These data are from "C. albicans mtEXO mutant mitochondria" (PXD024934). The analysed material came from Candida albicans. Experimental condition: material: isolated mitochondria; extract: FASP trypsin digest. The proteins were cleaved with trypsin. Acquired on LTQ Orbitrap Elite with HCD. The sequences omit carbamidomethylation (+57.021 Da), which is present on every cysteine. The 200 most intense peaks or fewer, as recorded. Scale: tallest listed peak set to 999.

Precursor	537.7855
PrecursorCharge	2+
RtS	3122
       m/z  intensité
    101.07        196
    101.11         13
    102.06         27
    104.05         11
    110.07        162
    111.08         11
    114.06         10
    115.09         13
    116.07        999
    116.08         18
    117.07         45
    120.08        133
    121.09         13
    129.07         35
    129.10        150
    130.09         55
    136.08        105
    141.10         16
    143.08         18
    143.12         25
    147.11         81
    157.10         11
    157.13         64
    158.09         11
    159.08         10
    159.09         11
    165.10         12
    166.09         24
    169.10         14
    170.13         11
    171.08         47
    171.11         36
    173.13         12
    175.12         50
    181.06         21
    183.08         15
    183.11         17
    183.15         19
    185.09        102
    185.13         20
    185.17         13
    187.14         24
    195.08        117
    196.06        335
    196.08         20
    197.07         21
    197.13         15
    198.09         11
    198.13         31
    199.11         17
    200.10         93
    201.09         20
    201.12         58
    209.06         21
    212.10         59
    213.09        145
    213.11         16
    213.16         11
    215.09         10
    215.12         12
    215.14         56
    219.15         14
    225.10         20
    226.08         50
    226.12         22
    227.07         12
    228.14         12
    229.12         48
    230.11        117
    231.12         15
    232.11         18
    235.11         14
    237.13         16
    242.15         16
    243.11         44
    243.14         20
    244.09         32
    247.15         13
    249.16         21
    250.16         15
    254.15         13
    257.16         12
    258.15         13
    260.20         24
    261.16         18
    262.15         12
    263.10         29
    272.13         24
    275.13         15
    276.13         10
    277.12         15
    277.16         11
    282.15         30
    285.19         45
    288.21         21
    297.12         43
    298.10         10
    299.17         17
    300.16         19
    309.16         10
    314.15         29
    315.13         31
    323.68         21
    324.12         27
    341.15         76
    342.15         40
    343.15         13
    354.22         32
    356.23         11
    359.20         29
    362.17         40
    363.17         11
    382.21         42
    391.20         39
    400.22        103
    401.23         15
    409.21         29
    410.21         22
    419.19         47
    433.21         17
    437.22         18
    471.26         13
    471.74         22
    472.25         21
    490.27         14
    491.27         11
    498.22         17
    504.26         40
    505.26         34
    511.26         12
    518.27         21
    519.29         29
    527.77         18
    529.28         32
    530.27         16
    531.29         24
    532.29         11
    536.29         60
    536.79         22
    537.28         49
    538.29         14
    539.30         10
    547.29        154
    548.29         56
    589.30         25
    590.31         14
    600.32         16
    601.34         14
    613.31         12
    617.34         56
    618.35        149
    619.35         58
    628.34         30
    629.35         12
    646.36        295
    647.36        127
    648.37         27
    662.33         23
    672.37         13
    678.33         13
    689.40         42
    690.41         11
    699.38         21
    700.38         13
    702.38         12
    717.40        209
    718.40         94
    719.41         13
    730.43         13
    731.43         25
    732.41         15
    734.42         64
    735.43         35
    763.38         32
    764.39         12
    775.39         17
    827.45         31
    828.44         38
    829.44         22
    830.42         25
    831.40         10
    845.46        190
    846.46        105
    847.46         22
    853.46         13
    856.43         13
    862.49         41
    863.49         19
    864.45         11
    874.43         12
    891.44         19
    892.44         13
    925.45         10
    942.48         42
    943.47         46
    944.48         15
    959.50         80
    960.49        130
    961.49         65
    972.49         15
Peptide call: KGVDFVAQNP
ID confidence: 0.99
Modified residues: none
Elemental formula: C48H75N13O15
Calculated mass: 1073.5506 Da
Protein match: Malate dehydrogenase (MDH1-1, Q5AMP4)
Location: 323-332
Measured neutral mass: 1073.556 Da
Residues the ladder does not order: K1-V3
Fragment matches: {"116.07": "y1", "230.11": "y2", "285.19": "b3", "400.22": "b4", "547.29": "b5", "646.36": "b6", "323.68": "b6^2", "717.40": "b7", "359.20": "b7^2", "845.46": "b8", "959.50": "b9", "212.10": "y2-H2O", "213.09": "y2-NH3", "341.15": "y3-NH3", "511.26": "y5-NH3", "169.10": "b2-NH3", "382.21": "b4-H2O", "628.34": "b6-H2O", "699.38": "b7-H2O", "827.45": "b8-H2O", "828.44": "b8-NH3", "942.48": "b9-NH3", "471.74": "b9-NH3^2", "101.11": "a1", "689.40": "a7", "529.28": "parent-NH3^2", "129.10": "int GV-CO", "143.12": "int VA-CO", "157.10": "int GV", "171.11": "int VA", "200.10": "int AQ", "219.15": "int FV-CO", "235.11": "int DF-CO", "243.11": "int QN", "247.15": "int FV", "263.10": "int DF", "272.13": "int GVD", "299.17": "int VAQ", "314.15": "int AQN", "362.17": "int VDF", "419.19": "int GVDF", "433.21": "int DFVA", "101.07": "imm. Q", "120.08": "imm. F", "117.07": "y1 M+1", "121.09": "imm. F M+1", "213.11": "y2-H2O M+1", "231.12": "y2 M+1", "342.15": "y3-NH3 M+1", "343.15": "y3-NH3 M+2", "363.17": "int VDF M+1", "401.23": "b4 M+1", "472.25": "b9-NH3^2 M+1", "548.29": "b5 M+1", "629.35": "b6-H2O M+1", "647.36": "b6 M+1", "648.37": "b6 M+2", "690.41": "a7 M+1", "700.38": "b7-H2O M+1", "718.40": "b7 M+1", "719.41": "b7 M+2", "829.44": "b8-NH3 M+1", "846.46": "b8 M+1", "847.46": "b8 M+2", "943.47": "b9-NH3 M+1", "944.48": "b9-NH3 M+2"}